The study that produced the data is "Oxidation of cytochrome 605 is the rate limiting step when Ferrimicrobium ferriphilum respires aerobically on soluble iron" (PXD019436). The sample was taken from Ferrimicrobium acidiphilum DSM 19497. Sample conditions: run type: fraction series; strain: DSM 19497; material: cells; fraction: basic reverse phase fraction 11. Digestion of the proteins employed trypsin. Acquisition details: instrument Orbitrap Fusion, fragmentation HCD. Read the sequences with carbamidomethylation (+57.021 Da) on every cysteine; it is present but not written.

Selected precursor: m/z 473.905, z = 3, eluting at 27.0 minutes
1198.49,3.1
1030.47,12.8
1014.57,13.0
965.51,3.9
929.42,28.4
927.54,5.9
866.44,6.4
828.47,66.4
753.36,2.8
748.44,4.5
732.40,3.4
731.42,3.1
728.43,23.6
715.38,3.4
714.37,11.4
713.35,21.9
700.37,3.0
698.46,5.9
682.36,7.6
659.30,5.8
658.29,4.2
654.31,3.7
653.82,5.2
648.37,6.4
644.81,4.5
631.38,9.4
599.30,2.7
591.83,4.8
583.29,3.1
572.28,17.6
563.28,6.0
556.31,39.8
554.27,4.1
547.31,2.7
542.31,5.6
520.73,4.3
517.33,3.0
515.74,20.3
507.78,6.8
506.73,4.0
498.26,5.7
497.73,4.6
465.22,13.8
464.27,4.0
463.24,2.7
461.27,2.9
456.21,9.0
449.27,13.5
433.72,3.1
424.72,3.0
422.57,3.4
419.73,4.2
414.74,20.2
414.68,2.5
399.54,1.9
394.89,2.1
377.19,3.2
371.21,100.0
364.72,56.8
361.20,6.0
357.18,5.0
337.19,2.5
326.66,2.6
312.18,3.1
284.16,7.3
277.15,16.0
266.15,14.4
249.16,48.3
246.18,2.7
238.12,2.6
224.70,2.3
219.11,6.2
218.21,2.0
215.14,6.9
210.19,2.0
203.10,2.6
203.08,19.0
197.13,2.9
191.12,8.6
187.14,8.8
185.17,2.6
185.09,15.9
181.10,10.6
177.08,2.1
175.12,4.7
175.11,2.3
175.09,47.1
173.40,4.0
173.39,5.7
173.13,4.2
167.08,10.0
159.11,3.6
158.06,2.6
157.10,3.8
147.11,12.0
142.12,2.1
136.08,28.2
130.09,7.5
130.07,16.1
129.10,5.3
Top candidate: LYLTTN[Deamidated]GGTHWR (confident)
PTMs: deamidation on N6; Intensity explained: 26%; Bonds covered: 9 of 11; Observed mass: 1418.693 Da; Residues whose order the peaks leave open: T5-N6
Peak annotations: imm Y (136.08); y1 (175.12); a2 (249.16); b2 (277.15); y6(2+) (357.18); y2 (361.20); y8-H2O(2+) (456.21); y8(2+) (465.22); y3 (498.26); y9-H2O(2+) (506.73); y9(2+) (515.74); y10-H2O(2+) (563.28); y10(2+) (572.28); y4 (599.30); y11-H2O(2+) (644.81); y11(2+) (653.82); y6 (713.35); y8 (929.42); y9 (1030.47)